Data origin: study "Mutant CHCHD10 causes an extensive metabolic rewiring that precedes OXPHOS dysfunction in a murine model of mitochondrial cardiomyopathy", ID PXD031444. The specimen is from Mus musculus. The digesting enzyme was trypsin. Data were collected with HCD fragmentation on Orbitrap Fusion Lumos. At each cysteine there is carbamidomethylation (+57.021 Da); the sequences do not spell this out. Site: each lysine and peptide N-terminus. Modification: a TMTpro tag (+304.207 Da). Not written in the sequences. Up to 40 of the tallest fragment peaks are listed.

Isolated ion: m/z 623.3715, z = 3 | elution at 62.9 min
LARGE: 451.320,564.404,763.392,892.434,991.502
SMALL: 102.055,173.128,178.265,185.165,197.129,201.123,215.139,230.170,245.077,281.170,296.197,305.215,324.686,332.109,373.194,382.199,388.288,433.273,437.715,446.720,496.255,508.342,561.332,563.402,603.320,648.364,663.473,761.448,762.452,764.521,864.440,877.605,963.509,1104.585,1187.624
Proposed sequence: QQSDEVLTVIK - 0.99
Chemical formula: C70[13C]14H144N16[15N]4O26 | Explained intensity: 83% | Bonds covered: 10 of 10 | Neutral mass: 1867.093 Da
Labelled peaks: 564.40: y(2)+; 892.43: b(5)+; 451.32: y(1)+; 991.50: b(6)+; 763.39: b(4)+; 764.52: y(4)+; 561.33: b(2)+; 663.47: y(3)+; 433.27: b(1)+; 648.36: b(3)+; 1187.62: b(8)-H2O+; 245.08: internal DE; 197.13: internal LT-H2O; 173.13: internal TV-CO; 305.22: intact tag; 102.06: immonium E; 864.44: a(5)+; 332.11: internal SDE; 877.61: y(5)+; 1104.59: b(7)+; 201.12: internal TV; 963.51: a(6)+; 215.14: internal LT